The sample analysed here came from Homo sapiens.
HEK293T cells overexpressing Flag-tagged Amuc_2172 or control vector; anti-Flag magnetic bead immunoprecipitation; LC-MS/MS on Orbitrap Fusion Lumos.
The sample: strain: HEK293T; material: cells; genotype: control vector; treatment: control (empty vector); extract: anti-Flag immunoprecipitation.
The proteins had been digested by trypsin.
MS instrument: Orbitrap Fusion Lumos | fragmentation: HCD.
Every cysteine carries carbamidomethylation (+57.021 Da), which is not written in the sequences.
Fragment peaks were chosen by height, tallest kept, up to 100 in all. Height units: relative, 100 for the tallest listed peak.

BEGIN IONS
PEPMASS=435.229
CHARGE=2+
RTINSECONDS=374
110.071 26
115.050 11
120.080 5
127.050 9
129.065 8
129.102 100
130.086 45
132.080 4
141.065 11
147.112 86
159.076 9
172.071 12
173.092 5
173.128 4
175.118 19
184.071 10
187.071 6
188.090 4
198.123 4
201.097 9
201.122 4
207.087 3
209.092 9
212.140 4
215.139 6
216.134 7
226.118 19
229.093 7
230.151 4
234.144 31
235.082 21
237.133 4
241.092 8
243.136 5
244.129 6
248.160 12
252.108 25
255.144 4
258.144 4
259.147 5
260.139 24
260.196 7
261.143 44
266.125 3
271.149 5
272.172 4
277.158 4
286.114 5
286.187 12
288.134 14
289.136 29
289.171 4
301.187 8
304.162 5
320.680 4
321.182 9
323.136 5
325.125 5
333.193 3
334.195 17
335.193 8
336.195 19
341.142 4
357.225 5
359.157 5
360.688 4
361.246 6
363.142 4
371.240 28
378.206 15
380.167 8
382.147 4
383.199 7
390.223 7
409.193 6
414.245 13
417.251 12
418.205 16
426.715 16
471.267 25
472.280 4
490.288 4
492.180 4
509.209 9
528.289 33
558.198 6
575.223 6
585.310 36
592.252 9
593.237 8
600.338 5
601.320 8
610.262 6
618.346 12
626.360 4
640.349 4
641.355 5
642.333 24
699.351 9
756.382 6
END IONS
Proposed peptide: NHQETLK
Estimated confidence: 0.99
Mods: none; Calculated monoisotopic mass: 868.4403 Da; Share of listed intensity explained: 36%; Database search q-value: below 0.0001; Protein match: Kinesin-like protein KIF22 (KIF22, Q14807); Location: 81-87; Neutral mass: 868.443 Da; Stretches of unproven order: none
Peak labels: imm(H) = 110.071; y1-H2O+ = 129.102; y1-NH3+ = 130.086; y1+ = 147.112; b2-NH3+ = 235.082; y4-NH3++ = 237.133; b2+ = 252.108; y2+ = 260.196; internal QET = 359.157; y3+ = 361.246; b3-NH3+ = 363.142; y6++ = 378.206; b3+ = 380.167; precursor-NH3++ = 426.715; y4-H2O+ = 472.280; y4+ = 490.288; b4-NH3+ = 492.180; b4+ = 509.209; b5-H2O+ = 592.252; b5-NH3+ = 593.237; y5-H2O+ = 600.338; y5-NH3+ = 601.320; b5+ = 610.262; y5+ = 618.346